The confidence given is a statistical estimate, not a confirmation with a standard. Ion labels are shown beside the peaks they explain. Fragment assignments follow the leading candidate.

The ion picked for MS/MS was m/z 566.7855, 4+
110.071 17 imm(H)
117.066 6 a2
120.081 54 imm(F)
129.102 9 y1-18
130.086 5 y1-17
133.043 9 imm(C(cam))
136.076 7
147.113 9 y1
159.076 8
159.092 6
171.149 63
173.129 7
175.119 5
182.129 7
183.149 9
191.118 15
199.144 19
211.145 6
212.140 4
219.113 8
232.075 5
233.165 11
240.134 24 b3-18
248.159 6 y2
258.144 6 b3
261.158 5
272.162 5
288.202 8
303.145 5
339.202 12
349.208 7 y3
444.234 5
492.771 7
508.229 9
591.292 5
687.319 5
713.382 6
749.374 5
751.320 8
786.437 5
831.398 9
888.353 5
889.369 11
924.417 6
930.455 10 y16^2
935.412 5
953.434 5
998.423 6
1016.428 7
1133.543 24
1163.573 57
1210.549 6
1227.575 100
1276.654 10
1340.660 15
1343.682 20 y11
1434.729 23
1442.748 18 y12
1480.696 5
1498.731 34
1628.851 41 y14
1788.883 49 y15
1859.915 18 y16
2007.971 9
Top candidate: GSLFAC[+57.0215]SVVHEGLH[+57.0215]NHLTTK, unlikely; GSLFAC[+57.0215]SVVH[+57.0215]EGLHNHLTTK, unlikely; GSLFAC[+57.0215]SVVHE[+57.0215]GLHNHLTTK, unlikely
Measured neutral mass: 2263.113 Da

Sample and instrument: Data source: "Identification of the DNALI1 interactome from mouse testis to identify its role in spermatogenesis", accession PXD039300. The sample was obtained from Mus musculus. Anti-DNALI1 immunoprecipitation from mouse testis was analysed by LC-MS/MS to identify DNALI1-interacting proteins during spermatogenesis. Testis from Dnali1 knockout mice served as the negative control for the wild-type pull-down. The sample: material: testis; genotype: wild type; treatment: anti-DNALI1 immunoprecipitation; extract: anti-DNALI1 immunoprecipitate; method: Orbitrap Fusion HCD DDA. Enzyme: trypsin. Note that fragments of known charge are reported as if singly charged.